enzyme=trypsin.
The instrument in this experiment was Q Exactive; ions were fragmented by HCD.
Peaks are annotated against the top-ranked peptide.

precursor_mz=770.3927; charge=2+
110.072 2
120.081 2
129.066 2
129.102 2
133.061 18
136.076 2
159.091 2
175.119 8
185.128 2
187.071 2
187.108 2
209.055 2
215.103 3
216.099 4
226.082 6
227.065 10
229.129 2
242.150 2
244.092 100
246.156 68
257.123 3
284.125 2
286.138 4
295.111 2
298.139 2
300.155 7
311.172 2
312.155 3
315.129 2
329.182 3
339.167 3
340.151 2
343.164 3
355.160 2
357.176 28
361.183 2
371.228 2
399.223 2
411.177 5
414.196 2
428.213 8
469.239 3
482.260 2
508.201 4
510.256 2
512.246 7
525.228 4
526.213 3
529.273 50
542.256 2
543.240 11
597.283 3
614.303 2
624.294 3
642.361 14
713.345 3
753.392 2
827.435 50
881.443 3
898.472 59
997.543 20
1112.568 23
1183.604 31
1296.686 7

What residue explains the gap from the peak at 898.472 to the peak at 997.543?
The spacing of 99.071 matches valine (V), whose residue mass is 99.068.

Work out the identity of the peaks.
175.119 y1
246.156 y2
361.183 y3
529.273 y5
642.361 y6
827.435 y8
898.472 y9
997.543 y10
1112.568 y11
1183.604 y12
1296.686 y13
244.092 b2
357.176 b3
428.213 b4
543.240 b5
713.345 b7
229.129 y2-NH3
512.246 y5-NH3
753.392 y7-NH3
881.443 y9-NH3
226.082 b2-H2O
227.065 b2-NH3
339.167 b3-H2O
340.151 b3-NH3
525.228 b5-H2O
526.213 b5-NH3
624.294 b6-H2O
216.099 a2
329.182 a3
129.066 internal-AG
185.128 internal-IA
187.071 internal-AD
187.108 internal-DV-CO
215.103 internal-DV
242.150 internal-QI
257.123 internal-AGQ
284.125 internal-PAD
286.138 internal-ADV
300.155 internal-IAD
355.160 internal-PADA
399.223 internal-IADV

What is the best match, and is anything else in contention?
DQIADVAGQIPADAR
Match probability: 99%

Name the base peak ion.
The peak at m/z 244.092 is assigned to b2, which represents the first 2 residues (DQ), charge 1+.

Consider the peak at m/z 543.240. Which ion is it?
The annotation at m/z 543.240 is b5, which stands for the first 5 residues (DQIAD), charge 1+.

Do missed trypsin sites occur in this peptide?
Count: 0.